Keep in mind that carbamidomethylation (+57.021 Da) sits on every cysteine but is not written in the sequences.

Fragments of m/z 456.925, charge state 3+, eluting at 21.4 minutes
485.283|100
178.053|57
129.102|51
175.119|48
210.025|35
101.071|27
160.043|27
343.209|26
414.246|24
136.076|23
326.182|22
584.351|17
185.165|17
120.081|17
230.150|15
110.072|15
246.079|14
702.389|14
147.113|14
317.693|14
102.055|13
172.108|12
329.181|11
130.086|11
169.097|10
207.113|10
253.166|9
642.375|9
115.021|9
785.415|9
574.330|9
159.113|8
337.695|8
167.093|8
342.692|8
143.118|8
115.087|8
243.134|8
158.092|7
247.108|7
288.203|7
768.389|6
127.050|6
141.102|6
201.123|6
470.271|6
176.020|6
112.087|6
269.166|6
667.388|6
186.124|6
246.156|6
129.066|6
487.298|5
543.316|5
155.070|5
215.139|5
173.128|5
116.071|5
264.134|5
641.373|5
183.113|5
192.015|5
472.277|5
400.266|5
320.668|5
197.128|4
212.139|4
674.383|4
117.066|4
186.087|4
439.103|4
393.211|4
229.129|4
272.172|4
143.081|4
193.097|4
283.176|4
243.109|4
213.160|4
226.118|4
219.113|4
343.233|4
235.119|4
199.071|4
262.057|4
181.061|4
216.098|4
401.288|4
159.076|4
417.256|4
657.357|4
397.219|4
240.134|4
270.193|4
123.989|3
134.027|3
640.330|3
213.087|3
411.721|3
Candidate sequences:
  TKIEANQVAAPAR [secure]
Mods: none; Chemical formula: C58H101N19O19; Explained intensity: 38%; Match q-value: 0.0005; Precursor neutral mass: 1367.753 Da
Annotation: {"imm(Q)": 101.071, "imm(E)": 102.055, "imm(R-NH3)": 112.087, "y1-NH3": 158.092, "y3++": 172.108, "y1": 175.119, "b2-H2O": 212.139, "y2-NH3": 229.129, "b2": 230.150, "internal AAP": 240.134, "y2": 246.156, "b6-NH3++": 320.668, "y3-NH3": 326.182, "b6++": 329.181, "y3": 343.209, "b3": 343.233, "b7++": 393.211, "y4-NH3": 397.219, "y4": 414.246, "b4": 472.277, "y5": 485.283, "b5": 543.316, "y6": 584.351, "b6-NH3": 640.330, "b6": 657.357, "b7-NH3": 768.389, "b7": 785.415}

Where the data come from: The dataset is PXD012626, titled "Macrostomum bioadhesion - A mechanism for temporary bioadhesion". Organism(s): Macrostomum lignano. Sample conditions: strain: DV1; material: adhesive footprints. Protease: trypsin. Peptides were fragmented with HCD and the spectra were recorded on Q Exactive.